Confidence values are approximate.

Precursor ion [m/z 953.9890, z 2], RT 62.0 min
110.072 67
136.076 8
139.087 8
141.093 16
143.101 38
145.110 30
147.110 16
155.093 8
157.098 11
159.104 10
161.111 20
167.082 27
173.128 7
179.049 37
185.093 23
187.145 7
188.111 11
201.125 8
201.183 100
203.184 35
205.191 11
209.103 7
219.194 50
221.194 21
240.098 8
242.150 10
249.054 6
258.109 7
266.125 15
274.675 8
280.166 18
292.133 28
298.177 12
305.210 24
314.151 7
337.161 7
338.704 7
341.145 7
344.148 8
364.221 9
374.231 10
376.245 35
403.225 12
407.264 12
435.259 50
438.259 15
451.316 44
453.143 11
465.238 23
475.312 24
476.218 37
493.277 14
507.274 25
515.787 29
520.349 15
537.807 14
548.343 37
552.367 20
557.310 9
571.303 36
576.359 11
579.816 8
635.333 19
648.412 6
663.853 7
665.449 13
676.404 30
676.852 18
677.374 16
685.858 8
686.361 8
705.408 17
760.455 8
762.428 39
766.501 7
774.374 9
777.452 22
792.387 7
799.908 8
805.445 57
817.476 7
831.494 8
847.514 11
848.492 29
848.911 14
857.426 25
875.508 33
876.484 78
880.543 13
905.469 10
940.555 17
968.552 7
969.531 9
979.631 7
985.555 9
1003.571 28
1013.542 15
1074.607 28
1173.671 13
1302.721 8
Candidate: (itraq8)-AVTEGIQAVEEPSIC(cam)
Estimated probability: 99%
Next best: none found
Calculated mass: 1905.9660 Da; Backbone bonds with an ion: 13 of 14; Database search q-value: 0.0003; Observed mass: 1905.963 Da
Marked peaks: 179.05: y1, 292.13: y2, 476.22: y4, 376.25: b1, 475.31: b2, 576.36: b3, 705.41: b4, 762.43: b5, 875.51: b6, 1003.57: b7, 1074.61: b8, 1173.67: b9, 1302.72: b10, 985.56: b7-H2O, 847.51: a6, 305.21: cleaved tag

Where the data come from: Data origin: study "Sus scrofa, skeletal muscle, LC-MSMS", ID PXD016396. Source species: Sus scrofa domesticus. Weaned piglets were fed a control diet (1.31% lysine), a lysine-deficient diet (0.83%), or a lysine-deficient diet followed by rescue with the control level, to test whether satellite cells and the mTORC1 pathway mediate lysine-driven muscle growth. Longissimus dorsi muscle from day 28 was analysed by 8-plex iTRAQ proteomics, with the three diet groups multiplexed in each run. The digestion used trypsin. The mass spectrometer used was Orbitrap Fusion, with HCD as the fragmentation method.